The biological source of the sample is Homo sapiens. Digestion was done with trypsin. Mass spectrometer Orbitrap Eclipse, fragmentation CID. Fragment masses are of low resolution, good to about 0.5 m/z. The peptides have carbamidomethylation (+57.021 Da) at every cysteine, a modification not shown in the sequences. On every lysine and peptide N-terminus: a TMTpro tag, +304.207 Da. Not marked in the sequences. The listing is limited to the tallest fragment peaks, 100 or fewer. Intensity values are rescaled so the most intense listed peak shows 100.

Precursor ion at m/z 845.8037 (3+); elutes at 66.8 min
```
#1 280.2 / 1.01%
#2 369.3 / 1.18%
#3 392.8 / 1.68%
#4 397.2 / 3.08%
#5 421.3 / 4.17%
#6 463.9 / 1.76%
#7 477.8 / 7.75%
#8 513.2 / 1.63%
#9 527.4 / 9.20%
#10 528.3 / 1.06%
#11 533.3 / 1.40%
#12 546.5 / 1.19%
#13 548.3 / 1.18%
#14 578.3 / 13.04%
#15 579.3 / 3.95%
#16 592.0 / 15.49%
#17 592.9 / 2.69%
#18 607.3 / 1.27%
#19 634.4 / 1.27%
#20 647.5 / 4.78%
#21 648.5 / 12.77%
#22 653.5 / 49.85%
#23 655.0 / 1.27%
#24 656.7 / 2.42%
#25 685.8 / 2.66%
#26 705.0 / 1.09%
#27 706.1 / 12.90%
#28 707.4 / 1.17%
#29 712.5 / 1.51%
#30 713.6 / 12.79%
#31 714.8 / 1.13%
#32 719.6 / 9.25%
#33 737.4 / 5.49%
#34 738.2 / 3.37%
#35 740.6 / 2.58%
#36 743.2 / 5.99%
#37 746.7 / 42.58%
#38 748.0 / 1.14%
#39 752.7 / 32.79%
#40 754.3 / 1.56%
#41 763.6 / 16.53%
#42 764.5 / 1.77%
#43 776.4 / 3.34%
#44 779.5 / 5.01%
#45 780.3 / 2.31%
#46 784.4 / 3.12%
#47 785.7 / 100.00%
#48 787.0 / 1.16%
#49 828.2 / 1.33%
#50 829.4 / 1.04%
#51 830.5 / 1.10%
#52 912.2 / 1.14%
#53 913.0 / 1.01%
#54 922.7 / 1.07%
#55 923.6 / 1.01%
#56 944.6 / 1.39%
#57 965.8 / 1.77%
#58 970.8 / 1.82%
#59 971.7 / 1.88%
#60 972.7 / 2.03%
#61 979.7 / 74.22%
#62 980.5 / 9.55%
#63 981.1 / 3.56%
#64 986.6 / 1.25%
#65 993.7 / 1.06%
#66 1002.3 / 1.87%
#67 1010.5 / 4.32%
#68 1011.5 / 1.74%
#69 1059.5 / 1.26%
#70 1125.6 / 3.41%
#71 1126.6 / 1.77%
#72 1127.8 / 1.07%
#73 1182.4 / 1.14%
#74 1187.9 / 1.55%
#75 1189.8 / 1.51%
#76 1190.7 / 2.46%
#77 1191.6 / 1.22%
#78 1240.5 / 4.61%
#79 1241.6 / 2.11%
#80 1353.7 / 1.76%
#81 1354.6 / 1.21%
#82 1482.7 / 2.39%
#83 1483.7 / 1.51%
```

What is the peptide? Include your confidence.
VENHGLVELDDKPTVVY
Estimated probability: 99%

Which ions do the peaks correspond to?
578.3 -> y5; 1010.5 -> y6; 1125.6 -> y7; 1240.5 -> y8; 1482.7 -> y10; 784.4 -> b4; 421.3 -> b5 2+; 477.8 -> b6 2+; 527.4 -> b7 2+; 592.0 -> b8 2+; 648.5 -> b9 2+; 706.1 -> b10 2+; 763.6 -> b11 2+; 979.7 -> b12 2+; 653.5 -> b12 3+; 719.6 -> b14 3+; 752.7 -> b15 3+; 785.7 -> b16 3+; 713.6 -> b14-H2O 3+ or b14-NH3 3+; 746.7 -> b15-H2O 3+ or b15-NH3 3+; 579.3 -> y5 isotope; 1011.5 -> y6 isotope; 1126.6 -> y7 isotope; 1241.6 -> y8 isotope; 1483.7 -> y10 isotope

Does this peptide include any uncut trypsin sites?
No, none.

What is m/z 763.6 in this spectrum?
m/z 763.6 is labelled b11 2+, which refers to the first 11 residues (VENHGLVELDD), charge 2+.

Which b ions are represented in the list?
b4, b5, b6, b7, b8, b9, b10, b11, b12, b14, b15 and b16.